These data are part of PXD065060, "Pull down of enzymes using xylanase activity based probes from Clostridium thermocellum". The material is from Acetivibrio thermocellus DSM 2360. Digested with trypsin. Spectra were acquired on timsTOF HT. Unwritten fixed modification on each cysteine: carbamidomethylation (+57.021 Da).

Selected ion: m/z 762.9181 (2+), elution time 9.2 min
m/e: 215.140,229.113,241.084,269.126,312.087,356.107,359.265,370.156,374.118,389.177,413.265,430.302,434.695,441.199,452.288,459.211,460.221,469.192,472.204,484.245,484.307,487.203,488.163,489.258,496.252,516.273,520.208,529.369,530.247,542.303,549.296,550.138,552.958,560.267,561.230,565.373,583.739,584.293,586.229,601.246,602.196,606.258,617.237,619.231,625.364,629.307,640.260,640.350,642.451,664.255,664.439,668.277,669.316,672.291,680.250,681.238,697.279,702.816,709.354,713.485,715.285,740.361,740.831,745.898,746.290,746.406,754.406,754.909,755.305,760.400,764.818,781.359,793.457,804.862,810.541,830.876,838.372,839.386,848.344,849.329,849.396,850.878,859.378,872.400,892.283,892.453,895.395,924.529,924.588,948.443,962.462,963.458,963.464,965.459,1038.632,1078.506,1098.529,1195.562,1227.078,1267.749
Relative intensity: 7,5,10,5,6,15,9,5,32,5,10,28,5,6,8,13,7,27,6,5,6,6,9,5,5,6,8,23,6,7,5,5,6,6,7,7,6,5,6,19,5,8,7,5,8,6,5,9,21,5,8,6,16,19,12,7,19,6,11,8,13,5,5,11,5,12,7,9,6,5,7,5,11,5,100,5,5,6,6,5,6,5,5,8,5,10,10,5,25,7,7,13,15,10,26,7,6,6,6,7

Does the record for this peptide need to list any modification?
No modification to report.

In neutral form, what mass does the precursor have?
Take the m/z, subtract 1.00728, multiply what remains by 2, and you get 1523.822 Da.

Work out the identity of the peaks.
241.084 is b2-18, 356.107 is b3-18, 359.265 is y3, 374.118 is b3, 430.302 is y4, 452.288 is internal PAIVA, 469.192 is b4-18, 472.204 is internal EDLN, 487.203 is b4, 529.369 is y5, 565.373 is internal PAIVAL, 601.246 is b5, 625.364 is y12-17^2+, 642.451 is y6, 697.279 is b6-18, 713.485 is y7, 715.285 is b6, 754.406 is precursor-17^2+, 754.909 is precursor-17^2+ isotope, 810.541 is y8, 924.588 is y9, 1038.632 is y10, 1078.506 is b10-17

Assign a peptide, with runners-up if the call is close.
EEDLNNPAIVALVK
Certainty: very high, 99%

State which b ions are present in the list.
b3, b4, b5 and b6.